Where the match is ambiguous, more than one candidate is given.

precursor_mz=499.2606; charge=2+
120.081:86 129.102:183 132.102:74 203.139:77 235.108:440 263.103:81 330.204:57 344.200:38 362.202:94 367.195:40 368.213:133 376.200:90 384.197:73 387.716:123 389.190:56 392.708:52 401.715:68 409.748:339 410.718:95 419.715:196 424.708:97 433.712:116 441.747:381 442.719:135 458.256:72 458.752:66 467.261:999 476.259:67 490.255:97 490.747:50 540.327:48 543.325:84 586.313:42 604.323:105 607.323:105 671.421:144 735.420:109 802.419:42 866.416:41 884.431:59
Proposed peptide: DFKRM[Oxidation]TAL
Match confidence: firm, 99%
Modifications: oxidation on M5 | Intensity explained: 68% | Source protein: Carnitine O-palmitoyltransferase 1, liver isoform (CPT1A, P50416) | Residues: 198-205 | Precursor neutral mass: 996.507 Da
Marked peaks:
mz,ion
132.10,y1
203.14,y2
607.32,y5
735.42,y6
368.21,y6^2
441.75,y7^2
263.10,b2
866.42,b7
433.71,b7^2
543.33,y5-CH4SO
671.42,y6-CH4SO
409.75,y7-CH4SO^2
389.19,b6-H2O^2
802.42,b7-CH4SO
424.71,b7-H2O^2
235.11,a2
467.26,p-CH4SO^2
490.26,p-H2O^2
490.75,p-NH3^2
120.08,imm. F

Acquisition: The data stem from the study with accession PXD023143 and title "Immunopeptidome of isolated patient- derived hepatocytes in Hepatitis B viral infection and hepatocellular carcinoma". Sample source (organism): Homo sapiens. The sample: extract: HLA-I bound peptides (immunoprecipitation). The peptides went into the measurement without being digested by a protease. MS instrument: Orbitrap Fusion Lumos | fragmentation: HCD.